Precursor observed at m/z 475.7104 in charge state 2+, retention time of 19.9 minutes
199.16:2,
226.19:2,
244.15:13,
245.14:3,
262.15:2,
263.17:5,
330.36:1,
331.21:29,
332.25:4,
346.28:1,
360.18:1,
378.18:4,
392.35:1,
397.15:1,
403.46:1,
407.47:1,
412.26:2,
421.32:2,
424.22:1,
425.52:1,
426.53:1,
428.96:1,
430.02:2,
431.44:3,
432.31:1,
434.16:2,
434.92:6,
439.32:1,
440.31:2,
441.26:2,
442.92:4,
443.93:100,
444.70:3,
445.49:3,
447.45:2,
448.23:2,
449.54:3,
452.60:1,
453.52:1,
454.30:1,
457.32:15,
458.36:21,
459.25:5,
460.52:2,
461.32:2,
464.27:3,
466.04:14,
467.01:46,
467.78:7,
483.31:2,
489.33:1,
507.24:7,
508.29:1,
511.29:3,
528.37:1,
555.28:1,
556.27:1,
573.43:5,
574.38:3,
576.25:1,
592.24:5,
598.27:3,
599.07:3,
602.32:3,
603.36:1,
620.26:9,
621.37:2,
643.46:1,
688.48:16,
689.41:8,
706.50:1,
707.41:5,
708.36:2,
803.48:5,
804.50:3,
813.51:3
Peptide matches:
1. M(ox)DDEISPK: 99%
Chemical formula: C38H63N9O17S
Monoisotopic mass: 949.4063 Da
Precursor mass error: -0.0 ppm
Matched intensity: 37%
From protein: Putative negative regulator of RcsB-dependent stress response (SAMN02745229_03738, A0A1M6EJB8)
Protein's organism: Butyrivibrio fibrisolvens
Observed mass: 949.406 Da
Order taken from the database: P7-K8
Fragment ions: 244.15: y(2) | 263.17: b(2) | 331.21: y(3) | 378.18: b(3) | 467.01: precursor-H2O++ | 507.24: b(4) | 508.29: b(4) iso1 | 573.43: y(5) | 602.32: b(5)-H2O | 603.36: b(5)-H2O iso1 | 620.26: b(5) | 621.37: b(5) iso1 | 688.48: y(6) | 689.41: y(6) iso1 | 707.41: b(6) | 708.36: b(6) iso1 | 803.48: y(7)

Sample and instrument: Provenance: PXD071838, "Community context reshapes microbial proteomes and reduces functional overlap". Proteins were cut into peptides with trypsin. Spectra were acquired by CID fragmentation. Expect fragment mass errors of up to 0.5 m/z.